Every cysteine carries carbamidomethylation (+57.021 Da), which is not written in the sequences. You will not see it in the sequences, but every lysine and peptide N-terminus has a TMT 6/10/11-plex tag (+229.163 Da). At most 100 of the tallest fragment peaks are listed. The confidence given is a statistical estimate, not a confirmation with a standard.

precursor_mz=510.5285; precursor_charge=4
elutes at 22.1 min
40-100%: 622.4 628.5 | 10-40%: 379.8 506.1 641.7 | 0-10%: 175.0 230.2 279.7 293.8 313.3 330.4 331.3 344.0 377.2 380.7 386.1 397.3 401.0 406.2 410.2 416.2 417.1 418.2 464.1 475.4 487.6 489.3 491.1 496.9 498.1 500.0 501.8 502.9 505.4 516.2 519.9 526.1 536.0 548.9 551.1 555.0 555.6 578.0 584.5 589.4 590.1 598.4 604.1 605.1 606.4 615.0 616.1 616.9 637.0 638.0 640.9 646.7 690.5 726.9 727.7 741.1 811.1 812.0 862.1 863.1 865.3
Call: RAEGDIKPYSSSDR (99%)
Modified residues: only the fixed ones
Molecular formula: C81[13C]8H145N23[15N]2O29
Theoretical neutral mass: 2038.0849 Da
Precursor error: -0.0 ppm
Matched intensity: 54%
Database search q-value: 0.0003
Protein match: Alpha-tubulin N-acetyltransferase 1 (Atat1, Q8K341)
Species: Mus musculus
Peak identities: y1 at 175.0, b5^2 at 379.8, y7^2 at 406.2, b7^3 at 410.2, p-H2O^4 at 506.1, y5 at 551.1, b7^2 at 615.0, b13^3 at 622.4, y9^2 at 641.7, y7 at 811.1, y7 M+1 at 812.0

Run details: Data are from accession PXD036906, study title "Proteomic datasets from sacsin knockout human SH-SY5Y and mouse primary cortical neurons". Organism of origin: Mus musculus. The proteins were cleaved with trypsin. Fragmentation mode: CID. Expect fragment mass errors of up to 0.5 m/z.